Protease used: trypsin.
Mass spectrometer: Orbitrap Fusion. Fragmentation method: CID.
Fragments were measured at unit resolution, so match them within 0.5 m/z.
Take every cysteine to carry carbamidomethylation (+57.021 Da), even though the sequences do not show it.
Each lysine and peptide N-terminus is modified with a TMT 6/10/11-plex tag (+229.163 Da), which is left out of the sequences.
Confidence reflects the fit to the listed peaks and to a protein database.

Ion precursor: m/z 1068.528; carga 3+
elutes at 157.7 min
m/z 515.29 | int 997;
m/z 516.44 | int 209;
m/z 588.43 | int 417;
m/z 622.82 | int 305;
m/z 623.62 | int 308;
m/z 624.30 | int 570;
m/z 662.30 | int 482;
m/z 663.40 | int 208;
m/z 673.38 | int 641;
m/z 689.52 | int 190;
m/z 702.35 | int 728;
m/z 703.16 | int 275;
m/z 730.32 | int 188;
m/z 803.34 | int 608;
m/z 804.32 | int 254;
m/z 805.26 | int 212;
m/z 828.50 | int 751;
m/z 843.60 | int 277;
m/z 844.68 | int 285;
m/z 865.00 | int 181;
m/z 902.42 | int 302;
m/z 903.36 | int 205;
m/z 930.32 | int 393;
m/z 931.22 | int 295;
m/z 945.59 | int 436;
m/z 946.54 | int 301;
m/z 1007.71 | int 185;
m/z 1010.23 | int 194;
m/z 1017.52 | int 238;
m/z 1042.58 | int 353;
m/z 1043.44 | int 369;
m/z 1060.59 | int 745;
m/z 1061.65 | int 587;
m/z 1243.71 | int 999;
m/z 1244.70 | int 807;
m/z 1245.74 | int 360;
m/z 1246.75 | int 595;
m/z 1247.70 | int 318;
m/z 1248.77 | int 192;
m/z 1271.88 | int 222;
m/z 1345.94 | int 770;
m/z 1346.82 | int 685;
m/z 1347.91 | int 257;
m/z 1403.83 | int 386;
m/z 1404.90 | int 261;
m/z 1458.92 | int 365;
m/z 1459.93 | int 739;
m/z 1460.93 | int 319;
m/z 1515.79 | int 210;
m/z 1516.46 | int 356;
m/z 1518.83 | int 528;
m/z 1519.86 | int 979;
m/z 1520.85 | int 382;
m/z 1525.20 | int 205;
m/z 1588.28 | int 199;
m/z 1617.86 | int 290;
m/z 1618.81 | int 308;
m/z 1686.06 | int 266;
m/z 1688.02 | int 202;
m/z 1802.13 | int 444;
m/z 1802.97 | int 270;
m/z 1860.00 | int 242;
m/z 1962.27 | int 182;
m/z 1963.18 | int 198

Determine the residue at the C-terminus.
Arginine (R).

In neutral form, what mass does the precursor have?
Mass (neutral) 3202.562 Da, computed as (m/z − 1.00728) × 3.

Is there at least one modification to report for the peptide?
Modifications to report: none.

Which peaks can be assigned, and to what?
588.43 is y4 | 689.52 is y5 +T | 803.34 is y6 +N | 902.42 is y7 +V | 1017.52 is y8 +D | 1243.71 is y10 +PE | 1403.83 is y11 +C | 1518.83 is y12 +D | 1617.86 is y13 +V | 930.32 is y15 2+ +LQ | 1271.88 is y21 2+ | 515.29 is b3 +GLD | 662.30 is b4 +F | 945.59 is b7 +PSV | 1060.59 is b8 +D | 1246.75 is b9 +W | 1458.92 is b11 +VL | 1686.06 is b13 +QV | 843.60 is b13 2+ | 828.50 is b6-H2O | 516.44 is b3 isotope | 663.40 is b4 isotope | 804.32 is y6 isotope | 903.36 is y7 isotope | 946.54 is b7 isotope | 1061.65 is b8 isotope | 1244.70 is y10 isotope | 1247.70 is b9 isotope | 1404.90 is y11 isotope | 1618.81 is y13 isotope

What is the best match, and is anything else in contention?
GLDFPSVDWVLQVDCPEDVNTYIHR - confident

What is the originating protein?
ATP-dependent RNA helicase (PAPYR_10712, A0ABQ8U5D4), residues 315 to 339.

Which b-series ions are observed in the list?
b3, b4, b7, b8, b9, b11 and b13.